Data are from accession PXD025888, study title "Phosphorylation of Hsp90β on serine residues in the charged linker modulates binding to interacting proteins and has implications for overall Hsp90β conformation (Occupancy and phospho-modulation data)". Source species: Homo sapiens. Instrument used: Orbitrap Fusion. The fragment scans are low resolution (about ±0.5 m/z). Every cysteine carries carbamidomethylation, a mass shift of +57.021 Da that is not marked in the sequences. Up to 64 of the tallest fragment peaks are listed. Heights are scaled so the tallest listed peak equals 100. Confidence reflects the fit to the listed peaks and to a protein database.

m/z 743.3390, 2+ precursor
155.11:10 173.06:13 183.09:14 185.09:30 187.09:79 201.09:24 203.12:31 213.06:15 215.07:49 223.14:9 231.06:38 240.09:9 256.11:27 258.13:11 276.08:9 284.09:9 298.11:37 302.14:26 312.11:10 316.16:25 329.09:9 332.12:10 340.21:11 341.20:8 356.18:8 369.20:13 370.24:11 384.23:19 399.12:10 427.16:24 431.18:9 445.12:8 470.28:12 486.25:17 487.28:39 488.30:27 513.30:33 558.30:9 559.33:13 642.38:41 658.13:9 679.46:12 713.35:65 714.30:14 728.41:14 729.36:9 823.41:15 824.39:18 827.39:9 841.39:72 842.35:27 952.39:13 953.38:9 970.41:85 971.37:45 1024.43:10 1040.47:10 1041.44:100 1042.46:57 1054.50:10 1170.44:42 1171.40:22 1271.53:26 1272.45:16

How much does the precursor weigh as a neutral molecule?
The m/z less the proton mass (1.00728), all multiplied by 2, is 1484.663 Da.

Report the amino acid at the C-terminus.
Arginine, written R.

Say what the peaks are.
{"y1": 185.09, "a2": 187.09, "b2": 215.07, "y2": 256.11, "b3-H2O": 298.11, "b3": 316.16, "y3": 384.23, "b4-H2O": 427.16, "b4": 445.12, "y4": 513.30, "y5": 642.38, "y6": 713.35, "y6 M+1": 714.30, "y7-H2O": 823.41, "y7-NH3": 824.39, "b8-NH3": 827.39, "y7": 841.39, "y7 M+1": 842.35, "y8-H2O": 952.39, "y8": 970.41, "y8 M+1": 971.37, "y9-NH3": 1024.43, "y9": 1041.44, "y9 M+1": 1042.46, "y10": 1170.44, "y10 M+1": 1171.40, "y11": 1271.53, "y11 M+1": 1272.45}

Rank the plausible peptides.
DVTEAEQAEEQAR(+10) [99%]